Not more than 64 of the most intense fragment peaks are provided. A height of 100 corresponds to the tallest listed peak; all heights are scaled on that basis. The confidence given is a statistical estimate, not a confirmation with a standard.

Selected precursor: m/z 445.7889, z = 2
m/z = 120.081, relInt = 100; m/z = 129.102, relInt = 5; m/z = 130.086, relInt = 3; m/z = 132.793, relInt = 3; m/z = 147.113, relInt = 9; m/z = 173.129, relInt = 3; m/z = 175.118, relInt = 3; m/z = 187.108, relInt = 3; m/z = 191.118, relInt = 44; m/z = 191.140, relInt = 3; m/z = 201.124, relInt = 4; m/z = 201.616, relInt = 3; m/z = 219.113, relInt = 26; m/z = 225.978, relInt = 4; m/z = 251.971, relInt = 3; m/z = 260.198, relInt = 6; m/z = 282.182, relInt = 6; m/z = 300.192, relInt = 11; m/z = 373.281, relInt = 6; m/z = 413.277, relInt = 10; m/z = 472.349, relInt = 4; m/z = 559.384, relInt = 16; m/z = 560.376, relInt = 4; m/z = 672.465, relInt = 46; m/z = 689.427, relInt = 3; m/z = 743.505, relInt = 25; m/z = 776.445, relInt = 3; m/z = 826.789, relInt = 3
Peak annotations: 120.081 [imm F], 129.102 [y1-H2O], 130.086 [y1-NH3], 147.113 [y1], 173.129 [LS-CO internal], 187.108 [SV internal], 191.118 [a2], 201.124 [LS internal], 219.113 [b2], 260.198 [y2], 282.182 [LSV-H2O internal], 300.192 [LSV internal], 373.281 [y3], 413.277 [LSVL internal], 472.349 [y4], 559.384 [y5], 672.465 [y6], 743.505 [y7]
Ranked matches: {"FALSVLIK": 0.99}
Theoretical neutral mass: 889.5637 Da
Error: -0.5 ppm
Cleavages seen: 7 of 7
Order taken from the database: none

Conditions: The analysed material came from Scophthalmus maximus. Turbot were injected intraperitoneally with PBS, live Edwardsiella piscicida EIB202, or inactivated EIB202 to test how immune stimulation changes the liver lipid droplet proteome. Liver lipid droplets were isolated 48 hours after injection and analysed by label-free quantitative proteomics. The sample: material: liver lipid droplets; time: 48 hours post-injection; treatment: PBS injection (control). Digestion of the proteins employed trypsin. The spectra come from Q Exactive HF, and fragmentation was by HCD.